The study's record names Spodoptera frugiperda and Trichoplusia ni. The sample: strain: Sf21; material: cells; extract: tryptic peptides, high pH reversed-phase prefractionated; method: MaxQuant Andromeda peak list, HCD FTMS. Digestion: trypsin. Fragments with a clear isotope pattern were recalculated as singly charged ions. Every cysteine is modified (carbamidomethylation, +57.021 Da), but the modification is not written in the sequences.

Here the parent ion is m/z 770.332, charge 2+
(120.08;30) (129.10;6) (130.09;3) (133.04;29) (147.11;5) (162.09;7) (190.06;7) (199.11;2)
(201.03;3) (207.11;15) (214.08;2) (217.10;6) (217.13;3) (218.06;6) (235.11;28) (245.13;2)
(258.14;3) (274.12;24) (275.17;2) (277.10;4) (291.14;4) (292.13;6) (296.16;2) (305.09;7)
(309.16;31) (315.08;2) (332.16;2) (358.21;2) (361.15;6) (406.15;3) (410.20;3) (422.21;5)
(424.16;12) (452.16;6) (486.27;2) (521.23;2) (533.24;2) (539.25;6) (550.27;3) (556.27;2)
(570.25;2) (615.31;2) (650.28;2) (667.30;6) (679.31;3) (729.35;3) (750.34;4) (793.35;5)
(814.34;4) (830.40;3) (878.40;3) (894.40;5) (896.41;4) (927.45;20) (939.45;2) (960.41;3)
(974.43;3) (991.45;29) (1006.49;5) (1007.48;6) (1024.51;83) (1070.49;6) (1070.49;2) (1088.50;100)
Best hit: FSGCPPTNEQM(+15.99)QK
Conf.: 99%
Modifications: oxidation on M11 | Elemental formula: C63H98N18O23S2 | Theoretical neutral mass: 1538.6494 Da | Intensity explained: 81% | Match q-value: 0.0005 | Protein: Eukaryotic translation initiation factor 3 subunit M (LOC118263919, A0A2H1VD71) | Residues: 153-165 | Taxon: Spodoptera frugiperda | Precursor neutral mass: 1538.649 Da
Fragment matches: 147.11 -> y1, 275.17 -> y2, 422.21 -> y3, 550.27 -> y4, 679.31 -> y5, 793.35 -> y6, 894.40 -> y7, 991.45 -> y8, 1088.50 -> y9, 235.11 -> b2, 292.13 -> b3, 452.16 -> b4, 129.10 -> y1-H2O, 130.09 -> y1-NH3, 258.14 -> y2-NH3, 358.21 -> y3-CH4SO, 486.27 -> y4-CH4SO, 533.24 -> y4-NH3, 615.31 -> y5-CH4SO, 729.35 -> y6-CH4SO, 830.40 -> y7-CH4SO, 927.45 -> y8-CH4SO, 974.43 -> y8-NH3, 1024.51 -> y9-CH4SO, 1070.49 -> y9-H2O, 217.10 -> b2-H2O, 274.12 -> b3-H2O, 207.11 -> a2, 424.16 -> a4, 190.06 -> int GC-CO, 199.11 -> int PT, 218.06 -> int GC, 296.16 -> int PPT, 305.09 -> int SGC, 410.20 -> int PPTN, 539.25 -> int PPTNE, 570.25 -> int PTNEQ, 667.30 -> int PPTNEQ, 120.08 -> F immonium, 133.04 -> C(cam) immonium